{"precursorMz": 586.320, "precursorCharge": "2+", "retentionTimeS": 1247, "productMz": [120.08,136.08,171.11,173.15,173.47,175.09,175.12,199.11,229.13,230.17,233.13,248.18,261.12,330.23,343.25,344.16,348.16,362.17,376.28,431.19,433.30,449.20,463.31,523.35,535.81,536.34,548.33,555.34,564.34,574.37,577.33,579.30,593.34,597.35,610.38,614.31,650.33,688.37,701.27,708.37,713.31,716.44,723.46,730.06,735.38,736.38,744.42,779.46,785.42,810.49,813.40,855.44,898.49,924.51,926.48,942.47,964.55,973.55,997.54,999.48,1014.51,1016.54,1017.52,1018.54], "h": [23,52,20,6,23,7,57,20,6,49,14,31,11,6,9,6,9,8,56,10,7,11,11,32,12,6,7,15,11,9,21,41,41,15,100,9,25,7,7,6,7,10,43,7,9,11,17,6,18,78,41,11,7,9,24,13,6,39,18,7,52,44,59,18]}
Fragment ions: 175.12 -> y1; 593.34 -> y5; 708.37 -> y6; 855.44 -> y7; 579.30 -> b3; 650.33 -> b4; 813.40 -> b5; 926.48 -> b6; 229.13 -> y2-NH3; 120.08 -> imm F; 136.08 -> imm Y; 230.17 -> intact tag
Possible sequences:
  [+229.1629]-SFDAYLAR (confidence 0.99)
Modified residues: a TMT 6/10/11-plex tag on the N-terminus
Formula: C51[13C]4H83N12[15N]O15
Matched intensity: 27%
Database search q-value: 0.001
Protein match: 1-phosphatidylinositol 4-kinase (CHLRE_05g245550v5, A0A2K3DS70)
Residues: 983-990
Taxon: Chlamydomonas reinhardtii
Observed mass: 1170.625 Da
Order taken from the database: none

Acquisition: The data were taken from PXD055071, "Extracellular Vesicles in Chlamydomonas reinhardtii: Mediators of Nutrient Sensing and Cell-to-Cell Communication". The material is from Chlamydomonas reinhardtii. The sample: material: extracellular vesicles from culture medium. The digest was prepared with trypsin. MS2 spectra: HCD, acquired on Orbitrap Fusion.